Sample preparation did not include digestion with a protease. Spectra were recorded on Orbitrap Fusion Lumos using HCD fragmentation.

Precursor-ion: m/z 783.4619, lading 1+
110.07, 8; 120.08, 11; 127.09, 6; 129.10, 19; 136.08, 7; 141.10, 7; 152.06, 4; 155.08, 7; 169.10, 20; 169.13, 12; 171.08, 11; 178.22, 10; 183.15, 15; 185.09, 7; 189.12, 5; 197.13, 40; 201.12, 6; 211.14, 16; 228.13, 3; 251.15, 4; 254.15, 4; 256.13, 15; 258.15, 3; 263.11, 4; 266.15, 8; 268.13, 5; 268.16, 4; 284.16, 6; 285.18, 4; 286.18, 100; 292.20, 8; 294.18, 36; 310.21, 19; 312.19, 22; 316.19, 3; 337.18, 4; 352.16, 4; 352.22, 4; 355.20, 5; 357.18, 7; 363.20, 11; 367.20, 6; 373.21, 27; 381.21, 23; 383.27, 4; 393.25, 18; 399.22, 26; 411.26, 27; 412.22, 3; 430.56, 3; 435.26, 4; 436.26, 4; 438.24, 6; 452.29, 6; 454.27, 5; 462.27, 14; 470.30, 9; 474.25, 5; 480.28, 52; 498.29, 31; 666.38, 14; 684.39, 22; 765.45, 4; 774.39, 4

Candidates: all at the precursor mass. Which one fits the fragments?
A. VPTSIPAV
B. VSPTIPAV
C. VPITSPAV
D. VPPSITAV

It is C, VPITSPAV. Matched b and y ions: 6 for A, 6 for B, 10 for C and 6 for D.

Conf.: almost certain
Annotated peaks: 141.10 is internal PA-CO | 169.10 is internal PA | 169.13 is a(2) | 183.15 is internal PI-CO | 185.09 is internal SP | 189.12 is y(2) | 197.13 is b(2) | 211.14 is internal PI | 256.13 is internal SPA | 268.16 is y(3)-H2O | 286.18 is y(3) | 294.18 is internal PIT-H2O | 310.21 is b(3) | 312.19 is internal PIT | 355.20 is y(4)-H2O | 357.18 is internal TSPA | 373.21 is y(4) | 383.27 is a(4) | 393.25 is b(4)-H2O | 399.22 is internal PITS | 411.26 is b(4) | 470.30 is a(5) | 474.25 is y(5) | 480.28 is b(5)-H2O | 498.29 is b(5) | 666.38 is b(7) | 684.39 is y(7) | 765.45 is p-H2O